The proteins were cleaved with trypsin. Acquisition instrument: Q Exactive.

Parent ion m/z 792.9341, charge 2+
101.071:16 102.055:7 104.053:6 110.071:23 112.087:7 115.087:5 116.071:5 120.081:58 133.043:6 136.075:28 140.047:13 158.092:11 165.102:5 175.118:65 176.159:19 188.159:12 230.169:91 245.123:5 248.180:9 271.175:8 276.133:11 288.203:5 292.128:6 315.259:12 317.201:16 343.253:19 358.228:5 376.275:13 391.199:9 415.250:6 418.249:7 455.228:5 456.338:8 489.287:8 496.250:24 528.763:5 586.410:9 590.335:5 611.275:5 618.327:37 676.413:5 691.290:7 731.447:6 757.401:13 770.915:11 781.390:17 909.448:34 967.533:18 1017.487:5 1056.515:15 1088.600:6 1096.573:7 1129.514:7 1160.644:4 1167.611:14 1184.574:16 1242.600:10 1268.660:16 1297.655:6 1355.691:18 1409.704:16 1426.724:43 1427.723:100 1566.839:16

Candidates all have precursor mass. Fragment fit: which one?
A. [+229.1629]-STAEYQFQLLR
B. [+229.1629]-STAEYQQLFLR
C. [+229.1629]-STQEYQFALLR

The answer is [+229.1629]-STAEYQFQLLR, option A.

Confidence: 99%
Assignments: 175.118 y1 +R | 288.203 y2 +L | 676.413 y5 +FQL | 967.533 y7 +YQ | 1096.573 y8 +E | 1167.611 y9 +A | 1268.660 y10 +T | 317.201 b1 +[+229.1629]-S | 418.249 b2 +T | 489.287 b3 +A | 618.327 b4 +E | 781.390 b5 +Y | 909.448 b6 +Q | 1056.515 b7 +F | 1184.574 b8 +Q | 1297.655 b9 +L | 158.092 y1-NH3 | 271.175 y2-NH3 | 590.335 a4 | 101.071 imm Q | 102.055 imm E | 112.087 imm R-NH3 | 120.081 imm F | 136.075 imm Y | 230.169 tag ion